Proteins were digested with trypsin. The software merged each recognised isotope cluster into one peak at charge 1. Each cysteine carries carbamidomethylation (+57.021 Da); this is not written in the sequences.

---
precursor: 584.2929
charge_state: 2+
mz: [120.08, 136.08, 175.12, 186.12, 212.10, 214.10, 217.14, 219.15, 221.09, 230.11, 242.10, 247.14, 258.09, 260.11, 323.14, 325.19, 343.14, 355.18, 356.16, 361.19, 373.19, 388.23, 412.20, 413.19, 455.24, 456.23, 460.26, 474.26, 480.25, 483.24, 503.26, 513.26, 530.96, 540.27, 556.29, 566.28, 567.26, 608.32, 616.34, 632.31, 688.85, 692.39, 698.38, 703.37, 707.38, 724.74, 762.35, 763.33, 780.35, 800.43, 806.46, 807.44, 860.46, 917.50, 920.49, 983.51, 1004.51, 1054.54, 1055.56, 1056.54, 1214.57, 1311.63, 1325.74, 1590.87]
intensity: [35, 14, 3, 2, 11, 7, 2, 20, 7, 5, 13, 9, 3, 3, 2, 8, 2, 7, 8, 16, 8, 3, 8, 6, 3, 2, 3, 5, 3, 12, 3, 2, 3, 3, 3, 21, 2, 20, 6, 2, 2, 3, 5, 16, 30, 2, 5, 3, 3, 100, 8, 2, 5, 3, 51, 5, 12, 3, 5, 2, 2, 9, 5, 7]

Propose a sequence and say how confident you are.
YGFPSLDNVR
How sure: 99%

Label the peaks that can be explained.
120.08,immonium F
136.08,immonium Y
175.12,y1
221.09,b2
388.23,y3
474.26,y8^2
503.26,y4
616.34,y5
703.37,y6
762.35,b7-H2O
780.35,b7
800.43,y7
1004.51,y9